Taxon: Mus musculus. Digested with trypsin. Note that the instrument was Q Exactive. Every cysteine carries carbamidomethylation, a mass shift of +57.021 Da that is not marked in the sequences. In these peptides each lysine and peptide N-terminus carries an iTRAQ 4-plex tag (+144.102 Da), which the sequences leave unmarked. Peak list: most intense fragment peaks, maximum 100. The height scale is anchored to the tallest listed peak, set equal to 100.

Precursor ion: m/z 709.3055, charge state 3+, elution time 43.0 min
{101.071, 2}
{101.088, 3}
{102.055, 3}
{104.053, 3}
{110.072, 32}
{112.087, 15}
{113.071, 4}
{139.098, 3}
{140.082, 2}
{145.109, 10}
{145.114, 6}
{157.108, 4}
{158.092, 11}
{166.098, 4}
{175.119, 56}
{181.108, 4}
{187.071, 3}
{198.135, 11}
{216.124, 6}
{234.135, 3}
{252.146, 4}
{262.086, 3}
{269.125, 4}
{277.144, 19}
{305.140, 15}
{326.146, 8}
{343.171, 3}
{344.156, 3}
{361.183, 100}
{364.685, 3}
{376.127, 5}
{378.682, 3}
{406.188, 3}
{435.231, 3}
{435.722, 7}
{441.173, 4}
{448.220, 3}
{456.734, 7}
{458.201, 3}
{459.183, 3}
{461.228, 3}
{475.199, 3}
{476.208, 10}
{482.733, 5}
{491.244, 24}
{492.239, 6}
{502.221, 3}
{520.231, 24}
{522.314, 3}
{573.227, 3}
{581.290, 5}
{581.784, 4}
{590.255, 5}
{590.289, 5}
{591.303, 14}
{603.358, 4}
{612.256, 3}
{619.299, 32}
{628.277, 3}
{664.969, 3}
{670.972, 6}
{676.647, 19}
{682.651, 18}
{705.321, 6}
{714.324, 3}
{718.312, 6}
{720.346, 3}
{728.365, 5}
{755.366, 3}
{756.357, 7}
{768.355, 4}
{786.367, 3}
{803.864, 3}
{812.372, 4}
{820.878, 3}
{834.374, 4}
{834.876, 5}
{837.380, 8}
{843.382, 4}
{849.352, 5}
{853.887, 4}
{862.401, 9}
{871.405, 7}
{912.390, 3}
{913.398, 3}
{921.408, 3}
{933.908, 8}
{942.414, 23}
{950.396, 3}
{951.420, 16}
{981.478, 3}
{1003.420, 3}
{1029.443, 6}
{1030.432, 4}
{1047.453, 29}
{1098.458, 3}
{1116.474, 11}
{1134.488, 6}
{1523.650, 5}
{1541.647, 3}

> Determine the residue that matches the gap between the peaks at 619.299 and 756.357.
The separation is 137.058, consistent with histidine (H) at residue mass 137.059.

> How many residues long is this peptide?
16 residues.

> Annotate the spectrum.
y1 (175.12), y3 (361.18), y4 (476.21), y5 (590.26), y6 (718.31), y7 (849.35), y8 (950.40), y9 (1047.45), b1 (305.14), b2 (406.19), b3 (520.23), b4 (619.30), b5 (756.36), b5^2+ (378.68), b6^2+ (456.73), y1-H2O (157.11), y1-NH3 (158.09), y3-H2O (343.17), y3-NH3 (344.16), y4-H2O (458.20), y4-NH3 (459.18), y5-NH3 (573.23), y9-H2O (1029.44), y9-NH3 (1030.43), y10-H3PO4 (1116.47), y12-H3PO4^2+ (705.32), y15-H3PO4^2+ (862.40), b3-H2O (502.22), b6-NH3^2+ (448.22), b7-H3PO4 (981.48), b7-H3PO4^2+ (491.24), b9-H3PO4^2+ (590.29), b13-H3PO4^2+ (834.37), a1 (277.14), a3 (492.24), a4 (591.30), a5 (728.37), precursor-H3PO4^3+ (676.65), int(GE) (187.07), int(TMQN) (475.20), immonium Q (101.07), immonium E (102.06), immonium M (104.05), immonium H (110.07), immonium R-NH3 (112.09), whole tag (145.11), b13-H3PO4^2+ 13C (834.88)

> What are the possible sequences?
CTNVHRS(+79.97)PTMQNDGER
Assignment confidence: firm
Lower-ranked matches: n/a

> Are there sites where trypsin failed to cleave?
The chain stayed uncut after R6, which makes 1.